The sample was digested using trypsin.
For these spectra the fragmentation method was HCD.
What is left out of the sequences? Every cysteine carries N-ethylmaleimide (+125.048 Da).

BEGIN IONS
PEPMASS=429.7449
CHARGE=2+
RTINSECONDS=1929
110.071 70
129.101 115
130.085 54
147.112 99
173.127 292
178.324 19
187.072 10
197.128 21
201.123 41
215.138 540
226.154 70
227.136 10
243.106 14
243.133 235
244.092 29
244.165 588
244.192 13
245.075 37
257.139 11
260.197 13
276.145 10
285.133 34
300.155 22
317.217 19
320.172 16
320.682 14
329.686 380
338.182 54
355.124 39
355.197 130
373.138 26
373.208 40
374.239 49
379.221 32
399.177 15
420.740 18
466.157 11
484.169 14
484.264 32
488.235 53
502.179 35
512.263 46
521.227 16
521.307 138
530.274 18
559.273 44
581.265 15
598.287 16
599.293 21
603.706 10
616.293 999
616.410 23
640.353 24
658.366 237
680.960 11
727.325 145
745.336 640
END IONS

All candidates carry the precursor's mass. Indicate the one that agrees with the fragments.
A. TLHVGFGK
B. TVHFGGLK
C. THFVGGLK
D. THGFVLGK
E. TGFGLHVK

B, i.e. TVHFGGLK.

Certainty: very strong
Identified fragments:
110.071	immonium H
129.101	y1-H2O
130.085	y1-NH3
147.112	y1
173.127	a2
201.123	b2
260.197	y2
317.217	y3
320.172	b3-H2O
329.686	y6(2+)
338.182	b3
374.239	y4
379.221	y7(2+)
399.177	HFGG internal
420.740	p-H2O(2+)
521.307	y5
599.293	b6
658.366	y6